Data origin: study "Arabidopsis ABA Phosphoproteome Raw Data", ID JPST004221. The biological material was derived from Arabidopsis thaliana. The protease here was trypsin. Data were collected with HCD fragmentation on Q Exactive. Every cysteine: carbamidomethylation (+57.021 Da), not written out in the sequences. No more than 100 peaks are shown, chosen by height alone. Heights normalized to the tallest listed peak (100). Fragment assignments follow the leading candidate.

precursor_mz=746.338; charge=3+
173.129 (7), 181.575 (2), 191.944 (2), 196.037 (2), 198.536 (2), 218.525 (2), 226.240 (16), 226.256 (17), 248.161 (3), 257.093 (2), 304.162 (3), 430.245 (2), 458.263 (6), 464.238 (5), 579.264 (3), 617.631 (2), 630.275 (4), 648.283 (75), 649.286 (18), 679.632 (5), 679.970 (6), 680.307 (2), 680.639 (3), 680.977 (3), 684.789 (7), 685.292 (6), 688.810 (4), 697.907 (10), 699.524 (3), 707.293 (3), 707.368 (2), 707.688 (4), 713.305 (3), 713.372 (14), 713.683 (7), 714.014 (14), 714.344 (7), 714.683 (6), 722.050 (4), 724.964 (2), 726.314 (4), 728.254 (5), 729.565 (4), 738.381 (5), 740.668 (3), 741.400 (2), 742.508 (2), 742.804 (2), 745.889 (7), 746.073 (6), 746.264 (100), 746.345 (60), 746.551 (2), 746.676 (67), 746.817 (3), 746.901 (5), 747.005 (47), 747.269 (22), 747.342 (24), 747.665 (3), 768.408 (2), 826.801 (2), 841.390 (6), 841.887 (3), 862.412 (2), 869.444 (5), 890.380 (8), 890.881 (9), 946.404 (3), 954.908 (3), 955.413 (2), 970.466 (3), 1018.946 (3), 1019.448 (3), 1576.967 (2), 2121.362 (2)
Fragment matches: y12(2+) = 684.789 | y16(2+) = 890.380 | y17(2+) +E = 954.908 | y18(2+) +K = 1018.946 | y18(3+) = 679.632 | b4 = 458.263 | b8 = 869.444 | b12(2+) = 688.810 | y16-H3PO4(2+) = 841.390 | a2 = 173.129 | prec-H3PO4(3+) = 713.683 | prec-NH3(3+) = 740.668 | prec(3+) = 746.345 | y18(3+) 13C = 679.970 | y18(3+) 13C2 = 680.307 | y18(3+) 13C3 = 680.639 | y12(2+) 13C = 685.292 | prec-H3PO4(3+) 13C = 714.014 | prec-H3PO4(3+) 13C2 = 714.344 | prec-H3PO4(3+) 13C3 = 714.683 | prec(3+) 13C = 746.676 | prec(3+) 13C2 = 747.005 | prec(3+) 13C3 = 747.342 | y16-H3PO4(2+) 13C = 841.887 | y16(2+) 13C = 890.881 | y17(2+) 13C = 955.413 | y18(2+) 13C = 1019.448
Ranked matches:
1) SLKEPNAEPKS(+79.97)DGEEQEAAK - 0.90
Calculated monoisotopic mass: 2235.9897 Da; Neutral mass: 2235.992 Da; Stretches of unproven order: S1-L2, P5-E8, P9-D12, G13-K20